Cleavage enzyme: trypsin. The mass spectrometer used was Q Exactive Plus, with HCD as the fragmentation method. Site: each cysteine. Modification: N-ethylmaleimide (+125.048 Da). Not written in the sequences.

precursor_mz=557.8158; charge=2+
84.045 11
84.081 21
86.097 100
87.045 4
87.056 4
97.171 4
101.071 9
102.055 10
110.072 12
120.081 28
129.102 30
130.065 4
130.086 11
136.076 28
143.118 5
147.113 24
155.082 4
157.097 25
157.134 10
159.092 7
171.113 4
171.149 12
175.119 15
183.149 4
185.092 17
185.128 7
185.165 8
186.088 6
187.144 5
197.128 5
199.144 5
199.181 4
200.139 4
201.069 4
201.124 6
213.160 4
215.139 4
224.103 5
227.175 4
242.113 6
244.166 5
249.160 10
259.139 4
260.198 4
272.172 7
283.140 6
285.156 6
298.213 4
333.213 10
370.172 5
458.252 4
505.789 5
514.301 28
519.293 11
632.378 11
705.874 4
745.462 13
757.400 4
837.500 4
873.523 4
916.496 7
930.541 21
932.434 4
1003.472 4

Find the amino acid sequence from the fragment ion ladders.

The precursor has m/z 557.8158 and charge 2+, which gives a neutral mass of 1113.617 Da.

y series, reading in from the C-terminus, initial value water plus a proton (19.018):
y1 147.113: +128.095 = K
y3 333.213: +186.100 = possibly S + V (order not shown)
y4 519.293: +186.080 = W
y5 632.378: +113.085 = L/I
y6 745.462: +113.084 = L/I
y7 873.523: +128.061 = Q
y8 930.541: +57.018 = G
Going from the last y ion to the whole peptide (MH+): 184.08 = possibly P + S (order not shown)

Take a proton (1.007) as the start and read the b series from the N-terminus:
b2 185.092: +184.085 = possibly P + S (order not shown)
b3 242.113: +57.021 = G
b4 370.172: +128.059 = Q

Putting the steps together: [gap 184.085]GQLLW[gap 186.100]K. This is not a full sequence. I and L are not distinguished.

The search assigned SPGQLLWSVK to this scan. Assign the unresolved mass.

184.085: SP, 184.085 by calculation
186.100: SV, 186.100 by calculation
Total: 1113.618 Da calculated, 1113.617 Da from the precursor.

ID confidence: very strong, 99%
Fragment assignments: imm. Q-NH3 at 84.05; imm. K-NH3 at 84.08; imm. L/I at 86.10; imm. Q at 101.07; y1-H2O+ at 129.10; y1-NH3+ at 130.09; y1+ at 147.11; internal PG at 155.08; a2+ at 157.10; imm. W at 159.09; b2+ at 185.09; internal GQ at 186.09; internal LL-CO at 199.18; b3-H2O+ at 224.10; internal LL at 227.18; b3+ at 242.11; internal PGQ at 283.14; y3+ at 333.21; b4+ at 370.17; y9-NH3++ at 505.79; y9++ at 514.30; y4+ at 519.29; y5+ at 632.38; y6+ at 745.46; y7+ at 873.52; y8+ at 930.54